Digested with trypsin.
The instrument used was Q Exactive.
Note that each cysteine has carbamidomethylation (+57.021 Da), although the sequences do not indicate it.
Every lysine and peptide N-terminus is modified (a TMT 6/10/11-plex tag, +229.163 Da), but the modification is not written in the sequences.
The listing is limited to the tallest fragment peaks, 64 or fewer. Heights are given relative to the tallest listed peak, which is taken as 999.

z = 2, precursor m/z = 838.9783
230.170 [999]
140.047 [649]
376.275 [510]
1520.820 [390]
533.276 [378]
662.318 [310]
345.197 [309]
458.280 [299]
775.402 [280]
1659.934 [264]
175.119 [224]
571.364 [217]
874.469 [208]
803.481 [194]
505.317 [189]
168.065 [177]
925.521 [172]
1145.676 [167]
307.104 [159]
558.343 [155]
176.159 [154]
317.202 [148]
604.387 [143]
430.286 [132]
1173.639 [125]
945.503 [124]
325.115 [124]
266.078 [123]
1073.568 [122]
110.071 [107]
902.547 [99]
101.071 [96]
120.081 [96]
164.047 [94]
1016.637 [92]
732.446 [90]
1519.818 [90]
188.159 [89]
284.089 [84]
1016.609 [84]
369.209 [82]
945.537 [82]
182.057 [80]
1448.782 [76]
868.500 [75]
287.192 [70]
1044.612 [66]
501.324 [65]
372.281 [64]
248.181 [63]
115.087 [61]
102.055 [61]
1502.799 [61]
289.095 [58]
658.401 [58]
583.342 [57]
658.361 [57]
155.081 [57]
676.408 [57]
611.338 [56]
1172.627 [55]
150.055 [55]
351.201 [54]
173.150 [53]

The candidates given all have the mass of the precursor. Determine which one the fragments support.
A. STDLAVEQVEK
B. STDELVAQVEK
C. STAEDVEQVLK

Selected: B, STDELVAQVEK. Per candidate, the matched b and y ions number 9 for A, 14 for B and 2 for C.

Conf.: 99%
Peak annotations: {"cleaved tag": 230.170, "y1": 376.275, "b3": 533.276, "b4": 662.318, "b5": 775.402, "b6": 874.469, "y5": 803.481, "y2": 505.317, "b1": 317.202, "y3": 604.387, "b7": 945.503, "b8": 1073.568, "y6": 902.547, "Imm-Q": 101.071, "y4": 732.446, "Imm-E": 102.055, "b9": 1172.627}